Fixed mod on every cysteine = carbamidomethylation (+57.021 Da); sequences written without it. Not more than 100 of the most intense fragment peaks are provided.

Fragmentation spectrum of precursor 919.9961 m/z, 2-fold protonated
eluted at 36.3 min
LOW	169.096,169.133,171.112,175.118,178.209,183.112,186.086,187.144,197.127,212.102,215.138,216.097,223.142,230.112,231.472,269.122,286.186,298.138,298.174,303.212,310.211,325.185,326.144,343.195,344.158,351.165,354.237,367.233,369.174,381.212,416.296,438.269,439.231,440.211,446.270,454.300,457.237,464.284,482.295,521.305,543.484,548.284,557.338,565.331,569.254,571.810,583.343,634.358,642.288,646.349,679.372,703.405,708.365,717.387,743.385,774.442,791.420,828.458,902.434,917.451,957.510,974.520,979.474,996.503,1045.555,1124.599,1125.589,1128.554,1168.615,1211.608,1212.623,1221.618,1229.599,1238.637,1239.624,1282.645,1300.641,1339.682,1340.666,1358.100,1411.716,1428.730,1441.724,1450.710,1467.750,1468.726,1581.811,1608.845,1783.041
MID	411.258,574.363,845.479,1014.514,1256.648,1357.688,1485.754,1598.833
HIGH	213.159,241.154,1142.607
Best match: (+26)-TLIGATNPAEAAEGTIRK
Probability: 85%
Runners-up: none
Mods: an acetaldehyde adduct on the N-terminus
Monoisotopic mass: 1837.9898 Da
Share of listed intensity explained: 82%
Backbone bonds with an ion: 14 of 17
Neutral mass: 1837.978 Da
Annotated peaks:
m/z 1142.607: y11
m/z 241.154: b2
m/z 213.159: a2
m/z 1485.754: y15
m/z 1357.688: y13
m/z 1256.648: y12
m/z 411.258: b4
m/z 845.479: y8
m/z 1598.833: y16
m/z 574.363: y5
m/z 974.520: y9
m/z 197.127: int TI-H2O
m/z 354.237: b3
m/z 482.295: b5
m/z 1045.555: y10
m/z 1428.730: y14
m/z 774.442: y7
m/z 565.331: b6-H2O
m/z 1468.726: y15-NH3
m/z 1125.589: y11-NH3
m/z 1239.624: y12-NH3
m/z 1340.666: y13-NH3
m/z 703.405: y6
m/z 1124.599: y11-H2O
m/z 1467.750: y15-H2O
m/z 1581.811: y16-NH3
m/z 571.810: y11 2+
m/z 679.372: b7-H2O
m/z 1238.637: y12-H2O
m/z 303.212: y2
m/z 171.112: int IG
m/z 216.097: int TN
m/z 298.138: int PAE
m/z 440.211: int PAEAA
m/z 212.102: int NP
m/z 230.112: int GAT
m/z 569.254: int PAEAAE
m/z 343.195: int IGAT
m/z 583.343: b6
m/z 464.284: b5-H2O
m/z 1339.682: y13-H2O
m/z 416.296: y3
m/z 454.300: a5
m/z 187.144: int TI-CO
m/z 223.142: b2-H2O
m/z 1411.716: y14-NH3
m/z 743.385: y15 2+
m/z 286.186: y2-NH3
m/z 828.458: y8-NH3
m/z 169.096: int PA
m/z 557.338: y5-NH3
m/z 369.174: int PAEA
m/z 215.138: int TI

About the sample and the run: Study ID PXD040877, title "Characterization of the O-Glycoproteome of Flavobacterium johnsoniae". Species of origin: Flavobacterium johnsoniae UW101. Sample details: strain: UW101; material: soluble fraction; extract: SDS-PAGE gel bands, trypsin digest. Proteolysis: trypsin. The instrument in this experiment was Orbitrap Fusion Lumos.